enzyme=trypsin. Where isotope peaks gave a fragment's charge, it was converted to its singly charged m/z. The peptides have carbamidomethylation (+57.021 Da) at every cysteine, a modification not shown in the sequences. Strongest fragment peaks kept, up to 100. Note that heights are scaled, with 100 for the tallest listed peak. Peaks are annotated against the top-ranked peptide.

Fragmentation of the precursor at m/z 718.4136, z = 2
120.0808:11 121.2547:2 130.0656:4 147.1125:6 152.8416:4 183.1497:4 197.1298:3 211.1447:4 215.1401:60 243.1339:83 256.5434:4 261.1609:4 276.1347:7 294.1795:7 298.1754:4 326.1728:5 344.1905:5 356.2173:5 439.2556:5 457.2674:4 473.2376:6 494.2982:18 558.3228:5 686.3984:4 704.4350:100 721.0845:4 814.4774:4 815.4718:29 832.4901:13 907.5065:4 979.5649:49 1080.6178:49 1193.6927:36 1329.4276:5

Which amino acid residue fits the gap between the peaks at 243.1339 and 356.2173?
Peak-to-peak difference 113.0834; matches leucine or isoleucine (L/I), residue mass 113.0841.

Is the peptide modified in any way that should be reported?
No modification to report.

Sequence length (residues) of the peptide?
12 residues.

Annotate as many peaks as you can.
120.0808 (imm F), 147.1125 (y1), 183.1497 (int PL-CO), 211.1447 (int PL), 215.1401 (a2), 243.1339 (b2), 261.1609 (int LF), 276.1347 (int FQ), 294.1795 (y2), 298.1754 (int PLS), 356.2173 (b3), 439.2556 (b4-H2O), 457.2674 (b4), 494.2982 (y4), 704.4350 (y6), 814.4774 (y7-H2O), 815.4718 (y7-NH3), 832.4901 (y7), 979.5649 (y8), 1080.6178 (y9), 1193.6927 (y10)

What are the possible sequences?
LELTFQPLSLFK (0.99)